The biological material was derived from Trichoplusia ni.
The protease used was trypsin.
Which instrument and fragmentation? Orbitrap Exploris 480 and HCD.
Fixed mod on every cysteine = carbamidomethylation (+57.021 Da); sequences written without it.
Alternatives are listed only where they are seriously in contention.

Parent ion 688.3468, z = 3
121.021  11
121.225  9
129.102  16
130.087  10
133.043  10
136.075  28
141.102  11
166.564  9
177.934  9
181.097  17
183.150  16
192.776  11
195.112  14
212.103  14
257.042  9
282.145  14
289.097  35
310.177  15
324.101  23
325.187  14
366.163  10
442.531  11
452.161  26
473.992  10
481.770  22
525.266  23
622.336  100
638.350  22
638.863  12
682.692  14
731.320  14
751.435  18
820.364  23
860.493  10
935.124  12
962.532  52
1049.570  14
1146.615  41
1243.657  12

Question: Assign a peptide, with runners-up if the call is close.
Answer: YCQPISAPPSPNILSQYK
Certainty: very high

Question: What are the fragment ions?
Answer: y1-H2O 129.102; y1-NH3 130.087; immonium C(cam) 133.043; immonium Y 136.075; internal-PP 195.112; internal-PN 212.103; internal-PPS 282.145; internal-CQ 289.097; y2 310.177; b2 324.101; internal-PNI 325.187; b3 452.161; y8^2 481.770; y4 525.266; y11^2 622.336; y5 638.350; b6-H2O 731.320; y6 751.435; b7 820.364; y8 962.532; y9 1049.570; y10 1146.615; y11 1243.657

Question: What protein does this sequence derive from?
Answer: Uncharacterized protein LOC113493551 isoform X1 (LOC113493551, A0A7E5VGK8), residues 1043 to 1060.

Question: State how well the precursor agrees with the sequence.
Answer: Calc. m/z 688.3471, error -0.4 ppm.

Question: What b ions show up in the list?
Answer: b2, b3 and b7.